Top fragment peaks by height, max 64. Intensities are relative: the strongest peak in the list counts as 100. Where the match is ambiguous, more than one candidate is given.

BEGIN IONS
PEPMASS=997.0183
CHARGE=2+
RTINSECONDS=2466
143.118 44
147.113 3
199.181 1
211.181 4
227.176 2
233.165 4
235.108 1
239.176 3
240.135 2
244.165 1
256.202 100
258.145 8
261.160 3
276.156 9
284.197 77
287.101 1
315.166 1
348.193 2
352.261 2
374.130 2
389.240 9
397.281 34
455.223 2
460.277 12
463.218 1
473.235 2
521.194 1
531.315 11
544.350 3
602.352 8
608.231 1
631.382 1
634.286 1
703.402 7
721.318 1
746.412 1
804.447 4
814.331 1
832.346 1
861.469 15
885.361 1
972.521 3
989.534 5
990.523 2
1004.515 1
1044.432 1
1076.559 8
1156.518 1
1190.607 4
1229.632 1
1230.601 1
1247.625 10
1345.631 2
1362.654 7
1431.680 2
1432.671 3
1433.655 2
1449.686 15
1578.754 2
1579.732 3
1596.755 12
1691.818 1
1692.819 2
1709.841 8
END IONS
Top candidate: [Carbamidomethyl]-LLLFSDGNSQGTTAAAIEK 0.65
Observed mass: 1992.022 Da
Fragment ions: 143.118 [a_1]; 147.113 [y_1]; 199.181 [int(LL-CO)]; 227.176 [int(LL)]; 233.165 [int(LF-CO)]; 235.108 [int(FS)]; 256.202 [a_2]; 258.145 [y_2-H2O]; 261.160 [int(LF)]; 276.156 [y_2]; 284.197 [b_2]; 287.101 [int(DGN)]; 315.166 [int(TAAA)]; 348.193 [int(LFS)]; 374.130 [int(SDGN)]; 389.240 [y_3]; 397.281 [b_3]; 460.277 [y_4]; 463.218 [int(LFSD)]; 531.315 [y_5]; 544.350 [b_4]; 602.352 [y_6]; 631.382 [b_5]; 703.402 [y_7]; 746.412 [b_6]; 804.447 [y_8]; 861.469 [y_9]; 989.534 [y_10]; 1004.515 [b_9]; 1076.559 [y_11]; 1190.607 [y_12]; 1230.601 [y_13-NH3]; 1247.625 [y_13]; 1345.631 [y_14-NH3]; 1362.654 [y_14]; 1431.680 [y_15-H2O]; 1449.686 [y_15]; 1578.754 [y_16-H2O]; 1579.732 [y_16-NH3]; 1596.755 [y_16]; 1691.818 [y_17-H2O]; 1692.819 [y_17-NH3]; 1709.841 [y_17]

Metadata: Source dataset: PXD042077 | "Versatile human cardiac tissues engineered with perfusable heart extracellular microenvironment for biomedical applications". Taxon: Sus scrofa domesticus. Conditions of this sample: material: decellularized heart extracellular matrix hydrogel. Proteins were subjected to digestion with trypsin. MS/MS on Q Exactive HF, fragmentation by HCD.